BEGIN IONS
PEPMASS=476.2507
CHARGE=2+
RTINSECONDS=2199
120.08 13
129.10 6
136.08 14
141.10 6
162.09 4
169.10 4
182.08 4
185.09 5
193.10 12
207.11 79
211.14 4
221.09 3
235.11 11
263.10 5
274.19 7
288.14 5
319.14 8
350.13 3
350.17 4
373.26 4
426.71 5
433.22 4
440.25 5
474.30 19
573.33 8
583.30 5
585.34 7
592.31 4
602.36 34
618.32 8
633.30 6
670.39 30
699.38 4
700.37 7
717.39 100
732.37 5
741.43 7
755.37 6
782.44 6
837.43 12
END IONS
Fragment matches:
* 274.19 = y2+
* 373.26 = y3+
* 474.30 = y4+
* 602.36 = y5+
* 717.39 = y6+
* 235.11 = b2+
* 350.13 = b3+
* 585.34 = y5-NH3+
* 699.38 = y6-H2O+
* 700.37 = y6-NH3+
* 207.11 = a2+
* 263.10 = int. FD
Best candidate: SFDQTVRV 0.99
Molecular formula: C41H66N12O14
Calculated monoisotopic mass: 950.4821 Da
Error: +4.9 ppm
Backbone bonds with an ion: 5 of 7
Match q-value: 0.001
From protein: Dynein axonemal assembly factor 10 (DNAAF10, Q96MX6)
Measured neutral mass: 950.487 Da

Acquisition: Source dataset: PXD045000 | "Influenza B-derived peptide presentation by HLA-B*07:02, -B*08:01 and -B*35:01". The sample was sourced from Homo sapiens. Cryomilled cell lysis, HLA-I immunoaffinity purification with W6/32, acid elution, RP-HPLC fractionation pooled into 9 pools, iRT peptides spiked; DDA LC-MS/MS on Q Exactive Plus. Experimental condition: strain: C1R.B*35:01; material: B-lymphoblastoid cells; genotype: transfected with HLA-B*35:01; treatment: uninfected; extract: HLA class I peptides immunopurified with W6/32 antibody; fraction: pool 4. Protease treatment was omitted before the peptides were measured.